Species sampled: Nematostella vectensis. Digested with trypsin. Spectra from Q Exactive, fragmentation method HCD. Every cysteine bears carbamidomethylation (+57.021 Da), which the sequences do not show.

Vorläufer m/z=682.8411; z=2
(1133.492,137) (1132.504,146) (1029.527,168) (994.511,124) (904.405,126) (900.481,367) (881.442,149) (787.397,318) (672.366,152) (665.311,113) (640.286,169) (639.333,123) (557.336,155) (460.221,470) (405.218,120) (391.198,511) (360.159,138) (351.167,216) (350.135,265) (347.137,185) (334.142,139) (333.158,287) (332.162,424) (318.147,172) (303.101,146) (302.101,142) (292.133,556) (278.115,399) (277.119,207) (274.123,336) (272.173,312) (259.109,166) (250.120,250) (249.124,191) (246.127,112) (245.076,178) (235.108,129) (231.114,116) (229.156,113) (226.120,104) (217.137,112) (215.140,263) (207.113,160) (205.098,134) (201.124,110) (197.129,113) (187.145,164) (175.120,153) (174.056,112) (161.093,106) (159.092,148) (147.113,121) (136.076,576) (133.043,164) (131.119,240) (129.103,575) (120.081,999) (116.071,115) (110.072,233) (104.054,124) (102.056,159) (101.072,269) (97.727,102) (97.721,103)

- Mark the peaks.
    175.12 y1+ +R
  272.17 y2+ +P
  672.37 y6+
  787.40 y7+ +D
  900.48 y8+ +L
  1029.53 y9+ +E
  318.15 b3-H2O+
  161.09 a2+
  302.10 internal DDA
  102.06 immonium E
  120.08 immonium F

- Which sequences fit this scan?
  1. STFELDDATLPR: 0.99

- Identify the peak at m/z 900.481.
  The peak at m/z 900.481 is assigned to y8+, which represents the last 8 residues (LDDATLPR), charge 1+.